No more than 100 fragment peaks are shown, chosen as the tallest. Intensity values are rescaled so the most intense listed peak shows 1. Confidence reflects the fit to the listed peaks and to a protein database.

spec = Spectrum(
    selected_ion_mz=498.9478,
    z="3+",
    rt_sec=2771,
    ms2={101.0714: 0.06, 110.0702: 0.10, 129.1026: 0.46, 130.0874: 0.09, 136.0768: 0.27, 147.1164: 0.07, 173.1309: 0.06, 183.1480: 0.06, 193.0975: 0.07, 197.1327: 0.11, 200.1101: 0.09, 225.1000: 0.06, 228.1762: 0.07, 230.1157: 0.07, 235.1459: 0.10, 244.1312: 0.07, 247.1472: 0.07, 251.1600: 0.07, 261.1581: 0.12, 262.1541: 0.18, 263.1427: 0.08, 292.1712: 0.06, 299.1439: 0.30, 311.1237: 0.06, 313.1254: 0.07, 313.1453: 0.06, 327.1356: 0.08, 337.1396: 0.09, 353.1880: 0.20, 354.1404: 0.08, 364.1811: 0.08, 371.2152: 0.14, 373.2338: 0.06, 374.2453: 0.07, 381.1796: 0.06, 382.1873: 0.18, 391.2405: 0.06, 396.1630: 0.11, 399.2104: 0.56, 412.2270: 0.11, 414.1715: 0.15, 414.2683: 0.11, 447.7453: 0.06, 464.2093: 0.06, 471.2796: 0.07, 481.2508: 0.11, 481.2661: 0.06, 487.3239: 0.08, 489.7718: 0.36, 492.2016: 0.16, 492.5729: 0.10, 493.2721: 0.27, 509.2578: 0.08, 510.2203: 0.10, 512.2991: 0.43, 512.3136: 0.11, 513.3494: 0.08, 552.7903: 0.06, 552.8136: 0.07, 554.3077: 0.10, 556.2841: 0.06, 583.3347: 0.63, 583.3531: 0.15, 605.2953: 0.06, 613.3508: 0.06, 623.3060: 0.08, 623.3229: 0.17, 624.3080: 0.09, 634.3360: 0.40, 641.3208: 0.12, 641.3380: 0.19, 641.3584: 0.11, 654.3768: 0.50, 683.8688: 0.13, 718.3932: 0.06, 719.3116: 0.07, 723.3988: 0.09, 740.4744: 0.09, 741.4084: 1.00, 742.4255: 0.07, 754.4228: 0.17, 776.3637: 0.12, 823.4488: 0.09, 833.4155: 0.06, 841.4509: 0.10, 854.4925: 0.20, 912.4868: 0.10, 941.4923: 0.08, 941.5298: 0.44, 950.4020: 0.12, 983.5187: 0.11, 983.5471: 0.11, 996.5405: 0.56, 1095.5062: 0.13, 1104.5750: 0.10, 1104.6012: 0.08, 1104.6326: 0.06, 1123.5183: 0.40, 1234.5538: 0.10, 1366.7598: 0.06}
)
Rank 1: KVYYSISAAIHSR
P(correct): 99%
Monoisotopic mass: 1493.7991 Da; Bond coverage: 11 of 12; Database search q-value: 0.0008; Protein match: 40S ribosomal protein S26 (CHLRE_16g682300v5, A0A2K3CV04); Position in protein: 70-82; Organism: Chlamydomonas reinhardtii; Neutral mass: 1493.822 Da
Peak identities: 110.0702 (imm(H)); 136.0768 (imm(Y)); 200.1101 (y3++); 225.1000 (internal-HS); 228.1762 (b2); 230.1157 (internal-SAA); 235.1459 (internal-VY-CO); 262.1541 (y2); 263.1427 (internal-VY); 292.1712 (y5++); 299.1439 (internal-YY-CO); 327.1356 (internal-YY); 373.2338 (b3-H2O); 382.1873 (y3-NH3); 391.2405 (b3); 399.2104 (y3); 412.2270 (b7-H2O++); 414.1715 (internal-YYS); 447.7453 (b8-H2O++); 493.2721 (precursor-NH3+++); 512.2991 (y4); 552.7903 (y10++); 554.3077 (b4); 583.3347 (y5); 623.3229 (b5-H2O); 624.3080 (b5-NH3); 634.3360 (y11++); 641.3208 (b5); 654.3768 (y6); 683.8688 (y12++); 723.3988 (y7-H2O); 741.4084 (y7); 754.4228 (b6); 823.4488 (b7-H2O); 841.4509 (b7); 854.4925 (y8); 912.4868 (b8); 941.5298 (y9); 983.5187 (b9); 1104.5750 (y10)

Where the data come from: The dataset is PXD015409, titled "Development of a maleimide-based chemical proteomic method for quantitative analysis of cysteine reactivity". The sample derives from Chlamydomonas reinhardtii. Experimental condition: strain: CC-2895 6145c mt-; genotype: wild type; material: cells; medium: Tris-acetate-phosphate (TAP); time: mid-log phase; treatment: N-propargylmaleimide labelling. Enzyme: trypsin. Tandem mass spectra were obtained on TripleTOF 5600.